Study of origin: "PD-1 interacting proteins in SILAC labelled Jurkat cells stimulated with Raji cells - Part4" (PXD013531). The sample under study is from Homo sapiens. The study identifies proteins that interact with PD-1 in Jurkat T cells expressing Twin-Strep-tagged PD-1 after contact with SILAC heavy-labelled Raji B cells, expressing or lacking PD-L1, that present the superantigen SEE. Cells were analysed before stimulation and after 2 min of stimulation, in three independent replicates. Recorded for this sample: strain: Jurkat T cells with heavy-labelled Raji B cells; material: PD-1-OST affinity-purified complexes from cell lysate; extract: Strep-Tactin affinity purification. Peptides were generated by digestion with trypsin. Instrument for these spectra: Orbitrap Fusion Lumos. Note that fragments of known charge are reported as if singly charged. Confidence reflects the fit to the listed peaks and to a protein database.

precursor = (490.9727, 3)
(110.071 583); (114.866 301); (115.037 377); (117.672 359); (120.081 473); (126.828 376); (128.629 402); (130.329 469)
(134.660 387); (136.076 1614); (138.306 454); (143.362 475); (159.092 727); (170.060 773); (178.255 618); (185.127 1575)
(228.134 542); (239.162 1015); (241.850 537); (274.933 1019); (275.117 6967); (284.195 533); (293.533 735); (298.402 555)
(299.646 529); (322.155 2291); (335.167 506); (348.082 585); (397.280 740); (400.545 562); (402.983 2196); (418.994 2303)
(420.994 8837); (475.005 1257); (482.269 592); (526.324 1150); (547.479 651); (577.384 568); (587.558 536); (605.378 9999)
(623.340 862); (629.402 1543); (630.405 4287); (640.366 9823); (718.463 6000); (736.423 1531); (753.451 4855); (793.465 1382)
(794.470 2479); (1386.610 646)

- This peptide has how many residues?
  13 residues in total.

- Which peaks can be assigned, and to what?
  y1 +R[Label:13C(6)15N(4)] = 185.13, y2 +V = 284.20, y3 +L = 397.28, y4 +E = 526.32, y5 +N = 640.37, y6 +L = 753.45, b6 = 605.38, b7 +I = 718.46, y5-NH3 = 623.34, y6-NH3 = 736.42, a6 = 577.38, internal LN = 228.13, Imm-H = 110.07

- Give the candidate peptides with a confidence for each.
  IHGALLILNELVR[Label:13C(6)15N(4)] (99%)